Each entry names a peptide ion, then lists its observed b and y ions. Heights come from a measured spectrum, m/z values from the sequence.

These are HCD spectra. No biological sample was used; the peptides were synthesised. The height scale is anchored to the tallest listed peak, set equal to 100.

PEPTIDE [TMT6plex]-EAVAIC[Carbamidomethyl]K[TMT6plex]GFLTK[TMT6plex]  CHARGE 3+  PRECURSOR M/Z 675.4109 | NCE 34
359.213	88	b1
376.276	76	y1
430.250	71	b2
477.323	65	y2
529.318	82	b3
576.381	24	y6++
590.407	53	y3
600.355	65	b4
615.868	76	b7++
644.378	53	b8++
656.397	100	y7++
712.939	41	y8++
713.440	76	b5
717.913	71	b9++
737.476	24	y4
748.457	94	y9++
774.455	59	b10++
794.497	65	y5
797.991	53	y10++
824.978	29	b11++
833.510	88	y11++
873.470	12	b6

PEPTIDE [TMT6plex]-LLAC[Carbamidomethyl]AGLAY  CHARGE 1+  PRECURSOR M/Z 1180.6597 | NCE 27
343.254	13	b1
456.338	24	b2
527.375	29	b3
654.292	2	y6
687.406	32	b4
758.443	39	b5
815.465	44	b6
838.413	2	y8
928.549	100	b7
999.586	95	b8

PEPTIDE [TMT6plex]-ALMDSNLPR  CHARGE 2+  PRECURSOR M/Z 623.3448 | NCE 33
175.119	17	y1
272.172	26	y2
301.207	37	b1
385.256	6	y3
414.291	23	b2
499.299	2	y4
545.332	12	b3
586.331	100	y5
660.359	76	b4
701.358	7	y6
747.391	9	b5
832.398	10	y7
861.434	32	b6
945.482	12	y8
974.518	17	b7

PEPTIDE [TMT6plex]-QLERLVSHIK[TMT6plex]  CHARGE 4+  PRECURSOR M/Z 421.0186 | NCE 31
245.184	4	y2++
313.713	6	y3++
357.229	3	y4++
358.229	7	b1
361.240	1	y7+++
376.276	100	y1
398.238	11	b8+++
404.254	1	y8+++
406.763	2	y5++
435.274	4	b5++
435.933	1	b9+++
463.305	3	y6++
471.313	7	b2
484.808	14	b6++
489.360	46	y2
528.324	69	b7++
596.854	63	b8++
600.355	3	b3
653.396	1	b9++
662.419	3	y9++
1055.641	4	b7

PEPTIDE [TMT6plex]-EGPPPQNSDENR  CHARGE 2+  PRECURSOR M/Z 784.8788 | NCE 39
175.119	35	y1
289.162	52	y2
359.213	100	b1
416.234	100	b2
418.204	85	y3
480.212	8	y8++
513.287	62	b3
528.739	17	y9++
533.231	8	y4
577.265	11	y10++
610.340	12	b4
620.263	12	y5
734.306	15	y6
835.451	20	b6
949.494	16	b7
959.418	28	y8
1056.470	43	y9
1151.553	26	b9
1153.523	36	y10
1210.545	63	y11
1280.596	11	b10
1394.639	9	b11

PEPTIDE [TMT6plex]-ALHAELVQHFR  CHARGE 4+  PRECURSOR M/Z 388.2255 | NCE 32
175.119	20	y1
230.127	12	y3++
276.179	46	b3++
301.207	33	b1
311.697	26	b4++
322.187	37	y2
343.690	3	y5++
376.219	100	b5++
379.537	2	y9+++
400.232	3	y6++
414.291	64	b2
432.761	37	b6++
459.246	37	y3
464.754	1	y7++
482.295	3	b7++
500.272	3	y8++
551.350	11	b3
587.305	22	y4
622.387	3	b4
686.373	13	y5
688.388	1	b10++
751.430	7	b5
799.457	7	y6
864.514	2	b6
928.500	2	y7

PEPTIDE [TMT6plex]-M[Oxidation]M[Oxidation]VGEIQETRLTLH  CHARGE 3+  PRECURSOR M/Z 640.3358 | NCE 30
156.077	100	y1
242.150	2	y4++
269.161	10	y2
370.208	3	y3
370.724	8	y6++
377.206	2	b1
483.293	2	y4
499.275	6	y8++
524.241	3	b2
555.817	11	y9++
623.309	5	b3
639.394	2	y5
680.331	5	b4
718.857	3	b10++
740.441	8	y6
771.901	3	y13++
775.399	3	b11++
809.373	19	b5
825.923	21	b12++
869.484	15	y7
882.465	45	b13++
922.458	5	b6
997.543	15	y8
1110.627	3	y9

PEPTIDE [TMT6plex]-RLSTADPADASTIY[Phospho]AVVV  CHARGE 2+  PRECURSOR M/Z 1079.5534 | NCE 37
217.155	4	y2
386.271	2	b1
578.812	34	b9++
586.387	3	b3
614.330	16	b10++
657.846	17	b11++
708.370	35	b12++
758.472	5	b5
764.912	21	b13++
873.499	100	b6
886.427	42	b14++
921.945	22	b15++
971.480	3	b16++
1156.616	11	b9

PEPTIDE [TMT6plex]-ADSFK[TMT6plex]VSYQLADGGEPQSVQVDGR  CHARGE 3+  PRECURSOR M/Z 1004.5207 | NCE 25
232.140	50	y2
416.234	17	b2
742.911	33	b9++
799.453	33	b10++
834.972	33	b11++
892.485	100	b12++
985.506	67	y9
1014.028	83	b15++
1228.592	50	y12
1390.711	17	b22++

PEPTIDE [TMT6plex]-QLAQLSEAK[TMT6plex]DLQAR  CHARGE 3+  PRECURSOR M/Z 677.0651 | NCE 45
175.119	54	y1
246.156	10	y2
358.229	100	b1
374.215	8	y3
471.313	62	b2
480.295	2	y6++
487.299	88	y4
515.814	5	y7++
542.350	54	b3
602.326	10	y5
623.851	1	y9++
670.409	48	b4
680.393	2	y10++
714.435	3	b9++
744.423	2	y11++
771.948	10	b10++
779.941	1	y12++
783.493	11	b5
836.483	1	y13++
870.525	6	b6
959.584	4	y6
999.567	5	b7
1030.621	7	y7
1070.604	5	b8
1159.663	3	y8
1246.695	9	y9
1359.779	6	y10
1487.838	2	y11
1558.875	2	y12

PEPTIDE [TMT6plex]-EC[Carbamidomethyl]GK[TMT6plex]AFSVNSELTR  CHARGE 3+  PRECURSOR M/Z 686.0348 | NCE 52
175.119	100	y1
276.167	18	y2
359.213	46	b1
389.251	21	y3
467.265	21	b4++
502.784	20	b5++
518.293	5	y4
519.243	14	b2
576.265	6	b3
576.318	8	b6++
605.325	6	y5
619.834	8	b7++
719.368	3	y6
818.437	4	y7
849.446	2	y13++
1052.537	2	y9
1123.574	2	y10